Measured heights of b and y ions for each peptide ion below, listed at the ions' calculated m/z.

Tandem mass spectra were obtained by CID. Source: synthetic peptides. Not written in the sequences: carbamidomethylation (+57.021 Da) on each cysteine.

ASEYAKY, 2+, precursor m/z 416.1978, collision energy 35
159.076 310 b2
182.081 589 y1
288.119 110 b3
310.176 230 y2
325.661 250 b6^2
337.163 100 y5^2
380.679 100 y6^2
381.213 350 y3
451.182 130 b4
522.219 270 b5
544.277 749 y4
650.314 519 b6
673.319 999 y5
760.351 130 y6

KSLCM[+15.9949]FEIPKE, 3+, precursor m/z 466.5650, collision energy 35
148.060 30 y1
187.108 40 y3^2
243.650 40 y4^2
245.128 10 b4^2
276.155 60 y2
308.171 20 y5^2
318.646 110 b5^2
329.218 50 b3
373.208 999 y3
381.705 80 y6^2
392.180 250 b6^2
455.223 150 y7^2
456.701 789 b7^2
486.292 679 y4
489.249 100 b4
513.243 599 b8^2
535.238 110 y8^2
561.770 30 b9^2
591.780 20 y9^2
615.335 400 y5
625.817 130 b10^2
635.296 20 y10^2
636.284 190 b5
762.403 110 y6
783.353 80 b6
912.395 210 b7
1025.479 40 b8

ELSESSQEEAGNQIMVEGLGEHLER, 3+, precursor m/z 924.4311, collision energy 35
304.162 50 y2
330.166 20 b3
370.688 30 y6^2
417.246 40 y3
427.230 10 y7^2
455.741 90 y8^2
459.209 20 b4
520.262 100 y9^2
546.241 40 b5
554.305 60 y4
569.796 90 y10^2
633.273 40 b6
635.316 190 y11^2
683.347 30 y5
691.858 140 y12^2
740.369 200 y6
755.888 40 y13^2
761.331 110 b7
812.909 220 y14^2
841.420 999 y15^2
853.453 60 y7
876.939 999 y16^2
890.374 160 b8
910.474 200 y8
941.460 629 y17^2
1005.981 759 y18^2
1019.416 40 b9
1039.517 100 y9
1070.010 460 y19^2
1090.453 90 b10
1113.526 689 y20^2
1138.585 100 y10
1147.475 60 b11
1157.042 849 y21^2
1178.024 70 b22^2
1221.564 200 y22^2
1234.566 30 b23^2
1261.518 20 b12
1265.080 200 y23^2
1269.626 70 y11
1299.087 80 b24^2
1321.622 20 y24^2
1389.576 10 b13
1502.661 10 b14

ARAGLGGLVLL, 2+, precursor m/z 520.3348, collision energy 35
245.186 240 y2
344.254 30 y3
398.245 200 b9^2
454.787 999 b10^2
469.288 20 b5
571.381 10 y6
696.415 100 b8
795.484 569 b9
812.524 10 y9
908.568 80 b10

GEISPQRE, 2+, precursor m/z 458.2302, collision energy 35
148.060 30 y1
187.071 190 b2
265.140 90 y4^2
300.155 320 b3
304.162 80 y2
308.656 20 y5^2
365.198 609 y6^2
384.704 120 b7^2
387.187 519 b4
432.220 30 y3
529.273 889 y4
612.299 60 b6
616.305 999 y5
729.389 310 y6
768.400 90 b7

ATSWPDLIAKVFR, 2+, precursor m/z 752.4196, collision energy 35
260.124 20 b3
322.187 40 y2
367.240 20 y6^2
421.256 80 y3
423.782 40 y7^2
446.203 30 b4
481.295 100 y8^2
529.821 360 y9^2
542.295 20 b10^2
543.256 20 b5
549.351 70 y4
591.830 30 b11^2
620.388 140 y5
622.861 220 y10^2
658.283 60 b6
665.364 40 b12^2
666.377 260 y11^2
716.901 90 y12^2
733.472 160 y6
771.367 10 b7
846.556 110 y7
884.451 20 b8
955.488 20 b9
961.583 80 y8
1058.636 999 y9
1083.583 20 b10
1182.652 40 b11
1244.715 40 y10
1329.720 30 b12
1331.747 30 y11